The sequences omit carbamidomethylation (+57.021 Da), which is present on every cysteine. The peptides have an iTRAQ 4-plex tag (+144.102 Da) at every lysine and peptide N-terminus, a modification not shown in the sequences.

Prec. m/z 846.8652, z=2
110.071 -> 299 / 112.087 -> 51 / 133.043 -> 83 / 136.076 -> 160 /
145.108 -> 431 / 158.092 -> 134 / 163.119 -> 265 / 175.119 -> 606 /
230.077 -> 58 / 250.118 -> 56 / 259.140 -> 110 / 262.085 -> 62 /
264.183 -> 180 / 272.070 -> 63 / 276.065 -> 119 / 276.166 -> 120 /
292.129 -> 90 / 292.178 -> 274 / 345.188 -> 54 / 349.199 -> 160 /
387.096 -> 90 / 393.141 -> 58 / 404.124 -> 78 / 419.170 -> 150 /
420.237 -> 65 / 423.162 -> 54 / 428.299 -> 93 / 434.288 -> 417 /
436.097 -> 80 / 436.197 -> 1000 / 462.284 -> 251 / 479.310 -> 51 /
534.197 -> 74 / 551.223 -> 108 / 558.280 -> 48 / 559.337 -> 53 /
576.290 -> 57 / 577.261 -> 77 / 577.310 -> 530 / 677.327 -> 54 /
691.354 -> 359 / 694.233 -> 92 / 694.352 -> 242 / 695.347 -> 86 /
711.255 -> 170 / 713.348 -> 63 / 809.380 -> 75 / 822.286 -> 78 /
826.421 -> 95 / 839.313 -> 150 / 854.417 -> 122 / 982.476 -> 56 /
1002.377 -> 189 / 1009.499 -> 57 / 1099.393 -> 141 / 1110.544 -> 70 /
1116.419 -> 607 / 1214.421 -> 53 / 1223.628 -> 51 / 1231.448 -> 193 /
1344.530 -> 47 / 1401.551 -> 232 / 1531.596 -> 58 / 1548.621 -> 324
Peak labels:
ion	m/z
y1	175.119
y2	276.166
y3	436.197
y4	551.223
y5	711.255
y6	839.313
y7	1002.377
y8	1116.419
y9	1231.448
y10	1344.530
y11	1401.551
b1	292.178
b2	349.199
b3	462.284
b4	577.310
b5	691.354
b6	854.417
b7	982.476
y1-NH3	158.092
y2-NH3	259.140
y3-NH3	419.170
y4-NH3	534.197
y5-NH3	694.233
y6-NH3	822.286
y8-NH3	1099.393
y9-NH3	1214.421
a1	264.183
a3	434.288
a6	826.421
int(DN)	230.077
int(CT)	262.085
int(CD)	276.065
int(YQ)	292.129
int(DNY)	393.141
int(QCD)	404.124
int(CDC)	436.097
R-NH3 immonium	112.087
C(cam) immonium	133.043
Y immonium	136.076
tag ion	145.108
Suggested sequence: FGLDNYQCDCTR (confidence 0.99)
Elemental formula: C67[13C]3H105N20[15N]O24S2
Matched intensity: 77%
Cleavages seen: 11 of 11
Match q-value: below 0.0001
Protein: Prostaglandin G/H synthase 1 (Ptgs1, P22437)
Residues: 52-63
Species: Mus musculus
Order not fixed by the main ion series: none

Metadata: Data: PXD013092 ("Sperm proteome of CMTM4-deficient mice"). The sample is from Mus musculus. The digesting enzyme was trypsin. Mass spectrometer: Q Exactive.